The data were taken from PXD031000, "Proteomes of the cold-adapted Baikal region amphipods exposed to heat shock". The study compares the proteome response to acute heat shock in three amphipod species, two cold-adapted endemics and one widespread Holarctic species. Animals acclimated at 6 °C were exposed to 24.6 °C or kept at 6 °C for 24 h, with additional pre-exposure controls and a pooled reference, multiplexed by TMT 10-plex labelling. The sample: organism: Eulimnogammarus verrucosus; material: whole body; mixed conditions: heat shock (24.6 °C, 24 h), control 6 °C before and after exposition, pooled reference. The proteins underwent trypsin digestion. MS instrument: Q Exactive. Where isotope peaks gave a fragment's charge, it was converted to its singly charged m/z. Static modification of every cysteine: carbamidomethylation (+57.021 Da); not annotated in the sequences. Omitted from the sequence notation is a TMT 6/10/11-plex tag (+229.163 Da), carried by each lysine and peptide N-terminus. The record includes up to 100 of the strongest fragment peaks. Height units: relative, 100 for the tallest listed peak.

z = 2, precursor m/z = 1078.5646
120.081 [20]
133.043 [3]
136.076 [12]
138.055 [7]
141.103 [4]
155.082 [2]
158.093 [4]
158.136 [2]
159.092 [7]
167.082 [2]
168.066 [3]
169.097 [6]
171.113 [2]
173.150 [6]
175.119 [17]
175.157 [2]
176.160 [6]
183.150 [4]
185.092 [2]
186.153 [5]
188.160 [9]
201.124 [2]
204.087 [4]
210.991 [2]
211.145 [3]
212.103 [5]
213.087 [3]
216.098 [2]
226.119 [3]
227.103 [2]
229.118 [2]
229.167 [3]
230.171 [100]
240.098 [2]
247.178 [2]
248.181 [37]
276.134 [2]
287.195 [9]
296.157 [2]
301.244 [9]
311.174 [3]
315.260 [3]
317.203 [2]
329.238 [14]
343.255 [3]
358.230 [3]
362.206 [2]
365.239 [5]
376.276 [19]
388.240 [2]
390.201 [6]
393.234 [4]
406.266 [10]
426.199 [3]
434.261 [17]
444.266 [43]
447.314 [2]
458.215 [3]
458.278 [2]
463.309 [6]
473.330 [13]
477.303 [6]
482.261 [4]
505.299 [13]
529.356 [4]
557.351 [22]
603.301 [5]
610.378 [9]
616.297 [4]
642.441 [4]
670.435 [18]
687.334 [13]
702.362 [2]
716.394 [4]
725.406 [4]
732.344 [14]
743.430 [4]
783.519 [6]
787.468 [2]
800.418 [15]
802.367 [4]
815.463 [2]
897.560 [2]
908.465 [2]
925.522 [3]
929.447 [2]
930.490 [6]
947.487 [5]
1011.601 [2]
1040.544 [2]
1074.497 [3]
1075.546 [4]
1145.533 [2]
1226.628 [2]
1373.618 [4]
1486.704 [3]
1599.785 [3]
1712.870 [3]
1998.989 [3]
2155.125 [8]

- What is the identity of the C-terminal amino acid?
  Lysine, symbol K.

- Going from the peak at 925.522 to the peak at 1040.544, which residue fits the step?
  Observed difference: 115.022. Matching residue: aspartate (D). Residue mass: 115.027.

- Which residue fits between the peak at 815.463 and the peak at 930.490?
  The residue mass of aspartate (D) is 115.027, which matches the gap of 115.027.

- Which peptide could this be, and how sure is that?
  1) GFAPNVDWDTVDFSK, fairly confident

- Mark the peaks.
  120.081 Imm-F, 159.092 Imm-W, 230.171 intact tag, 287.195 b1, 376.276 y1, 406.266 a2, 434.261 b2, 463.309 y2, 477.303 a3, 505.299 b3, 610.378 y3, 716.394 b5, 725.406 y4, 787.468 a6, 815.463 b6, 925.522 y6, 930.490 b7, 1040.544 y7, 1226.628 y8

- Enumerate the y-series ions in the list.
  y1, y2, y3, y4, y6, y7 and y8.

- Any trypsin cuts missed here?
  Zero.

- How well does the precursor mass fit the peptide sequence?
  The error is +7.2 ppm, given a calculated m/z of 1078.5569.